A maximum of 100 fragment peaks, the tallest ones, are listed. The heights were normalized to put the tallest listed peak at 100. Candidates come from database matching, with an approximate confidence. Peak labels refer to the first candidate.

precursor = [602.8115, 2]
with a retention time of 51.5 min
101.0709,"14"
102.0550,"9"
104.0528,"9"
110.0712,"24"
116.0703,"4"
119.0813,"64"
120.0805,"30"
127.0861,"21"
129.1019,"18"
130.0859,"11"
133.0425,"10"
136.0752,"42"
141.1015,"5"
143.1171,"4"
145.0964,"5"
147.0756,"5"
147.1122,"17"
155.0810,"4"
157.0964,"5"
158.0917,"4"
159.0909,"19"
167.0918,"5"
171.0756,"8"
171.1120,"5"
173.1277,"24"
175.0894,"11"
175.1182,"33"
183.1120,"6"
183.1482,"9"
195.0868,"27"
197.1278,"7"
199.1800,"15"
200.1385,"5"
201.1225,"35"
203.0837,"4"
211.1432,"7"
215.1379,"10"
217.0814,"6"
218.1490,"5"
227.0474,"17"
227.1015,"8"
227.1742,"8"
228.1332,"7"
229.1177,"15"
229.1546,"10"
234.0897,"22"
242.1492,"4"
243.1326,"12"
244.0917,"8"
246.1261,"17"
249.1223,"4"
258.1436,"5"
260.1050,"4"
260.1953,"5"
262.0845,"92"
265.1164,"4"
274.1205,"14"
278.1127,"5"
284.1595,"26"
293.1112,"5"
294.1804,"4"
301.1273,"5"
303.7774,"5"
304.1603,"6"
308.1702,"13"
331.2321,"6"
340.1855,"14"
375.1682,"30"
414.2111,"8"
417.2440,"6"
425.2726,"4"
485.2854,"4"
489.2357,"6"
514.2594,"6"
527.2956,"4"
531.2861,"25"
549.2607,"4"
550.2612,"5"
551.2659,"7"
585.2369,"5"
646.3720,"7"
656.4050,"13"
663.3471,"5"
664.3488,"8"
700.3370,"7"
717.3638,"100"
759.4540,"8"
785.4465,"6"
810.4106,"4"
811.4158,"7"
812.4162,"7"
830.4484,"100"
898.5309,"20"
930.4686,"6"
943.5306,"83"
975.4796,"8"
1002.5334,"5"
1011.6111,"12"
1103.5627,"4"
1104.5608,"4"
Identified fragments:
  175.1182 y1 +R
  304.1603 y2 +E
  417.2440 y3 +L
  531.2861 y4 +N
  717.3638 y5 +W
  830.4484 y6 +I
  943.5306 y7 +I
  1103.5627 y8 +C[Carbamidomethyl]
  262.0845 b2 +TC[Carbamidomethyl]
  375.1682 b3 +I
  158.0917 y1-NH3
  514.2594 y4-NH3
  700.3370 y5-NH3
  234.0897 a2
  414.2111 int IWN
  527.2956 int IIWN
  102.0550 immonium E
  133.0425 immonium C(cam)
  159.0909 immonium W
  1104.5608 y8+i
Top hit: TC[Carbamidomethyl]IIWNLER (prob. 99%)
Formula: C53H85N15O15S
Monoisotopic mass: 1203.6070 Da
Precursor mass error: +1.2 ppm
Intensity explained: 40%
Backbone bonds with an ion: 8 of 8
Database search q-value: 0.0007
Precursor neutral mass: 1203.608 Da

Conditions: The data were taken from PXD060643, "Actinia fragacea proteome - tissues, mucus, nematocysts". organism=Actinia fragacea. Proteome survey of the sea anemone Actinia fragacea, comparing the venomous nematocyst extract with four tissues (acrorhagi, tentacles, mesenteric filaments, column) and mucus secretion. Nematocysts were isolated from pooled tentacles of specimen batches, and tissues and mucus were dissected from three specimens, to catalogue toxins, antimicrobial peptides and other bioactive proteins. SDT lysis with sonication (tissues homogenised), FASP with trypsin digestion, C18 desalting; nano-LC-MS/MS on PepMap C18 column, Q Exactive HF, positive mode, data-dependent top-15 acquisition. Protein digestion was performed with trypsin. Fragmentation: HCD; instrument: Q Exactive HF.